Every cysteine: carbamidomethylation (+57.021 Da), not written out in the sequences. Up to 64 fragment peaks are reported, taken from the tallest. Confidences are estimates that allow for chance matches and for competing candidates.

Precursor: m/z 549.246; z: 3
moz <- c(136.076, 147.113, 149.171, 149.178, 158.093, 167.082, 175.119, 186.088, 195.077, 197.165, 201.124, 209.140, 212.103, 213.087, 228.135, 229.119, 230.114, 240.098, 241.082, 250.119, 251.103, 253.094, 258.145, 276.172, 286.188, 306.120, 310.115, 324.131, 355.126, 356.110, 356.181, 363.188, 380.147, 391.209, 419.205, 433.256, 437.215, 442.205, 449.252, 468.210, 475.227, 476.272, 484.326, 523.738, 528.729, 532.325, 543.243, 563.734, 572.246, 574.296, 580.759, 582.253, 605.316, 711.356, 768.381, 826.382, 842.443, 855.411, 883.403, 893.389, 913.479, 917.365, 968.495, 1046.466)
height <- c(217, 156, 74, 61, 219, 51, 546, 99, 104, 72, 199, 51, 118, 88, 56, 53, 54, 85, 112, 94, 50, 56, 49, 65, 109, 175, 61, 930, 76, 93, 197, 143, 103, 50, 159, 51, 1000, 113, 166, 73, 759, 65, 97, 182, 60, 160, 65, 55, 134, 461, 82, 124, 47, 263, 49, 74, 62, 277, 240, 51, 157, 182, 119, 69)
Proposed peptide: QEDLNYGDHVGNER (prob. 99%)
Bond coverage: 8 of 13; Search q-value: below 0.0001; Observed mass: 1644.716 Da
Peak assignments:
- 475.227: y4+
- 175.119: y1+
- 574.296: y5+
- 711.356: y6+
- 883.403: y8+
- 158.093: y1-NH3+
- 136.076: imm(Y)
- 201.124: internal DL-CO
- 356.181: y6++
- 917.365: b8-H2O+
- 523.738: y9++
- 572.246: y10-NH3++
- 582.253: b5-H2O+
- 442.205: y8++
- 241.082: b2-NH3+
- 356.110: b3-NH3+
- 240.098: b2-H2O+
- 580.759: y10++
- 355.126: b3-H2O+
- 826.382: y7+
- 468.210: b4-H2O+
- 1046.466: y9+
- 543.243: precursor-H2O+++
- 310.115: internal GDH
- 228.135: internal LN
- 253.094: internal DH
- 230.114: a2+
- 229.119: internal DL

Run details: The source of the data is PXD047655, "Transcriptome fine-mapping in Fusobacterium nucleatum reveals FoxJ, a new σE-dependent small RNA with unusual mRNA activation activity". Taxon: Fusobacterium nucleatum subsp. nucleatum ATCC 23726. Sample details: strain: ATCC 23726; material: cells; genome: NZ_CP028109.1. Proteolysis: trypsin. Which instrument and fragmentation? Orbitrap Fusion and HCD.